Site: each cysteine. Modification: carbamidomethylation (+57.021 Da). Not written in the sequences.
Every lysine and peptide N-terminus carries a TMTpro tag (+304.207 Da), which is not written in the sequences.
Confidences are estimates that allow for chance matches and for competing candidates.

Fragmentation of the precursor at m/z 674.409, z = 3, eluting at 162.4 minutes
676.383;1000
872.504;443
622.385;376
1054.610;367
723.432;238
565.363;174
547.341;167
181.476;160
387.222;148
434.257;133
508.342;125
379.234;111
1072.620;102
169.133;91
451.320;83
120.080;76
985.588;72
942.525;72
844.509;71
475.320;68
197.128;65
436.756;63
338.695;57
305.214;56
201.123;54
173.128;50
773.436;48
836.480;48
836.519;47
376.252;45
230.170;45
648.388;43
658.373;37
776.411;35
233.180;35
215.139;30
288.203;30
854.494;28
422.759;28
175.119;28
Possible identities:
1) EIEPVLSILTGGGK - 99%
Theoretical neutral mass: 2020.2065 Da | Intensity explained: 79% | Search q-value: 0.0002 | From protein: Nitric oxide synthase 1 (Nos1, Q9Z0J4) | Residues: 203-216 | Taxon: Mus musculus | Order not fixed by the main ion series: none
Marked peaks:
* 451.320 = y1
* 508.342 = y2
* 565.363 = y3
* 622.385 = y4
* 723.432 = y5
* 836.519 = y6
* 434.257 = b1
* 547.341 = b2
* 676.383 = b3
* 773.436 = b4
* 872.504 = b5
* 985.588 = b6
* 1072.620 = b7
* 658.373 = b3-H2O
* 854.494 = b5-H2O
* 1054.610 = b7-H2O
* 648.388 = a3
* 844.509 = a5
* 169.133 = internal PV-CO
* 173.128 = internal LS-CO
* 197.128 = internal PV
* 201.123 = internal LS
* 215.139 = internal LT
* 305.214 = cleaved tag

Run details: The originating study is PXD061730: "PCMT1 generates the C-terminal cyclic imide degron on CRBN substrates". Organisms in this study: Homo sapiens and Mus musculus. Sample conditions: run type: fraction series; material: hippocampus; tmt channels: wild type and Crbn knockout mice (4 each); fraction: 4. The digestion used trypsin. Acquisition details: instrument Orbitrap Eclipse, fragmentation HCD.